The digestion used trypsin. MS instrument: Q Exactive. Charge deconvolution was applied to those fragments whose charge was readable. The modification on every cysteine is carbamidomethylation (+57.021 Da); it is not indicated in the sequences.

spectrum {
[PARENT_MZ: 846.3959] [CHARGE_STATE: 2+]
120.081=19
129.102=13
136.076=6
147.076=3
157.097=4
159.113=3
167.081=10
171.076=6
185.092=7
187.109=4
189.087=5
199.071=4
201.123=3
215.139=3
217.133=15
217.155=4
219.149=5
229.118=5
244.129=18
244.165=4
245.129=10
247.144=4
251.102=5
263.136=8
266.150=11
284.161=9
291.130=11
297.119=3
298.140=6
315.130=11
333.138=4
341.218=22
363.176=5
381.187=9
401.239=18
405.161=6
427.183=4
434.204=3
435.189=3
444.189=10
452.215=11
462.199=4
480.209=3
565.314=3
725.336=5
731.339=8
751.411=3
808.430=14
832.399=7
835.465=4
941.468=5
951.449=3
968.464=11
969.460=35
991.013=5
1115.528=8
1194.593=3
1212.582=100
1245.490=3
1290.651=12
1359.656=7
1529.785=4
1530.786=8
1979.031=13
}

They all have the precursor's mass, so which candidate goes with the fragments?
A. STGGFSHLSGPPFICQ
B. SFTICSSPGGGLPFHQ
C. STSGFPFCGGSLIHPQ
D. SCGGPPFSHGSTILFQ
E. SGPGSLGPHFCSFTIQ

C. Counting the matched b and y ions gives 2 for A, 1 for B, 12 for C, 1 for D and 1 for E.

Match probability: 99%
Annotated peaks:
147.08 y1
244.13 y2
381.19 y3
751.41 y7
808.43 y8
968.46 y9
1115.53 y10
1212.58 y11
1359.66 y12
189.09 b2
333.14 b4
480.21 b5
363.18 y3-H2O
171.08 b2-H2O
315.13 b4-H2O
462.20 b5-H2O
452.22 a5
405.16 PFC internal
120.08 imm F